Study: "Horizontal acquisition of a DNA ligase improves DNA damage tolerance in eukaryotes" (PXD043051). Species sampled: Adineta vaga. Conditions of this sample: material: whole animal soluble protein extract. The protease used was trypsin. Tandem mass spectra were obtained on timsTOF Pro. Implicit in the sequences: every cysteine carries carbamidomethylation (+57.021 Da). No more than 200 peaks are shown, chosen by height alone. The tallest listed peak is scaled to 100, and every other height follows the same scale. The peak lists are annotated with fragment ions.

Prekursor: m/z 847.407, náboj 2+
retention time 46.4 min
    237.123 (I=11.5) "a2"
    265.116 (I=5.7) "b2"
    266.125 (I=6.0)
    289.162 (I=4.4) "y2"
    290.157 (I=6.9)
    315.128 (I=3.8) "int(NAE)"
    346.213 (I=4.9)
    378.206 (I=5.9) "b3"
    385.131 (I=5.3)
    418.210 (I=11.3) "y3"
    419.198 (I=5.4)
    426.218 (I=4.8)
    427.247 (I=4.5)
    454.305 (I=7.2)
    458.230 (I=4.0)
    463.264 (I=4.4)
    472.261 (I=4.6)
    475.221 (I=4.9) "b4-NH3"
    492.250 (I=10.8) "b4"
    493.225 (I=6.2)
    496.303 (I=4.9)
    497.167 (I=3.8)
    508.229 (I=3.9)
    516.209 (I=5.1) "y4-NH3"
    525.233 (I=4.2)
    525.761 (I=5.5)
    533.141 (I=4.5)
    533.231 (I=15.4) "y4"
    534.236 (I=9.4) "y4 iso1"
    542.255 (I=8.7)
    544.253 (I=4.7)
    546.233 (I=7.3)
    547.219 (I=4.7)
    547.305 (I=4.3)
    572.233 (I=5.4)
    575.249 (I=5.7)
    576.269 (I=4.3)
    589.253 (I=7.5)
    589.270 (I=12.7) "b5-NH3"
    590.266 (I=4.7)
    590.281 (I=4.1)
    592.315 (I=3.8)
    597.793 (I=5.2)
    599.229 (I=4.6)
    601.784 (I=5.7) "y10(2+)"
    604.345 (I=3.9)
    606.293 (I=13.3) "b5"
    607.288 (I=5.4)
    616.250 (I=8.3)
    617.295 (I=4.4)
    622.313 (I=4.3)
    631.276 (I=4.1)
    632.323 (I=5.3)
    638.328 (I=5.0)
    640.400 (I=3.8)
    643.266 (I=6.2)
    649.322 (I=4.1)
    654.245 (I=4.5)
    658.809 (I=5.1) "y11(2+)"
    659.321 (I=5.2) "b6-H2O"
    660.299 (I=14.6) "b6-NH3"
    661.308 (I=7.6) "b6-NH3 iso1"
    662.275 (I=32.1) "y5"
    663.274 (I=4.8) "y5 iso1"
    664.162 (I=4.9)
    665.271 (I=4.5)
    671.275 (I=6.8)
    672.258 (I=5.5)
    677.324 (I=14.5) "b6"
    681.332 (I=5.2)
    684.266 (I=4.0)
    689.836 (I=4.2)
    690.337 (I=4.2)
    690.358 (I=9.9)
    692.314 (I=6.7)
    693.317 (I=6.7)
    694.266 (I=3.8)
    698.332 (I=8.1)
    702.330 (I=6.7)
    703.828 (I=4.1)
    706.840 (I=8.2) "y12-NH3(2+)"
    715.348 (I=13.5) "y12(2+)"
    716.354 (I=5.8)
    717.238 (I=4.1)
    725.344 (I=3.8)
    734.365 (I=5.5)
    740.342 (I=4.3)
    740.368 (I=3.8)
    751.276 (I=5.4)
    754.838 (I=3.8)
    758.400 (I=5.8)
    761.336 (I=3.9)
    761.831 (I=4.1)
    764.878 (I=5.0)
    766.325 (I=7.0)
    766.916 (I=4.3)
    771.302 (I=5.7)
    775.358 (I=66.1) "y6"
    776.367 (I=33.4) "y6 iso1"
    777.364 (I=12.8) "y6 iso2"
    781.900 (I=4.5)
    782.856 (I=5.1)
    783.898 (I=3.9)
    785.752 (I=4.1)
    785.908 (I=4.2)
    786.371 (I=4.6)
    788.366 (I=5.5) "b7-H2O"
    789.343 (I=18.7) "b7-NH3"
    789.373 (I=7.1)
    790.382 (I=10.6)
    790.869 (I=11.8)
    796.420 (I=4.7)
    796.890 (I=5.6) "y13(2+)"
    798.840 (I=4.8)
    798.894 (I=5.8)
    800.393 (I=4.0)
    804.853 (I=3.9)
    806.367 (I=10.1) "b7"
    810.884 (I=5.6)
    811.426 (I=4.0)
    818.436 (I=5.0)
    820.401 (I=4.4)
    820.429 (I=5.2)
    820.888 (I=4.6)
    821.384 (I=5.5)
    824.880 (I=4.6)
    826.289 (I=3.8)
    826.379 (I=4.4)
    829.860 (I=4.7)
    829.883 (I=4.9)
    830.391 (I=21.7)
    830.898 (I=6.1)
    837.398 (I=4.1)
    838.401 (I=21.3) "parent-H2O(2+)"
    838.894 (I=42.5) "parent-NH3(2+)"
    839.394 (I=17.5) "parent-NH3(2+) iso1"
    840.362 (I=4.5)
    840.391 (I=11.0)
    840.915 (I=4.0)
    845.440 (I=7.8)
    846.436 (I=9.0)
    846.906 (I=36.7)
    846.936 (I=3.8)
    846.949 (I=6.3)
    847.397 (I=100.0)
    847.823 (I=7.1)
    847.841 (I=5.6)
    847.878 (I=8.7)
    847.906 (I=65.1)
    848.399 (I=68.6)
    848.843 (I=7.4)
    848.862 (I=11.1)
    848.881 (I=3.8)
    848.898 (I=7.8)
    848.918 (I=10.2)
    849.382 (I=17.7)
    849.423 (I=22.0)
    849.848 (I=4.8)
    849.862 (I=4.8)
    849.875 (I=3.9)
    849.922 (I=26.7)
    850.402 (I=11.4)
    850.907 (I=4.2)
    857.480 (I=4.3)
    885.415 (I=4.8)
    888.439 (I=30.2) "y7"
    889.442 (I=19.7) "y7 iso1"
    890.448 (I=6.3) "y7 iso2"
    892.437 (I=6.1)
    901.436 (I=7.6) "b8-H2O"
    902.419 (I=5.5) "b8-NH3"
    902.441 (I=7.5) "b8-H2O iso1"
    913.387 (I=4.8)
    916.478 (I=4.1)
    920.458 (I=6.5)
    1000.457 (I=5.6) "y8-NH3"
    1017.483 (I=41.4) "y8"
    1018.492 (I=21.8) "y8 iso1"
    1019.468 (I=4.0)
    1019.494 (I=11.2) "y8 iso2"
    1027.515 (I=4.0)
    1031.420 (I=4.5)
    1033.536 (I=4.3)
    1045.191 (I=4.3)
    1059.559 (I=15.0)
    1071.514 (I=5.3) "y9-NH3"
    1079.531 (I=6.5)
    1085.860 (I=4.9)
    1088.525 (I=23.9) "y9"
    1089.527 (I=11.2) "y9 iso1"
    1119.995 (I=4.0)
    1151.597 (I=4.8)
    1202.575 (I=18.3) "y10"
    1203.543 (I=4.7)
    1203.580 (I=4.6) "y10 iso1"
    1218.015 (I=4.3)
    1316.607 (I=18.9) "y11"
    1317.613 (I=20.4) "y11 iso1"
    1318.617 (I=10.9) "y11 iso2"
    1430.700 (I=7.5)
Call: TYLNNAEIIEDENR, 99%
Mods: none
Monoisotopic mass: 1692.7955 Da
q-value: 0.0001
Neutral mass: 1692.799 Da
Order taken from the database: N13-R14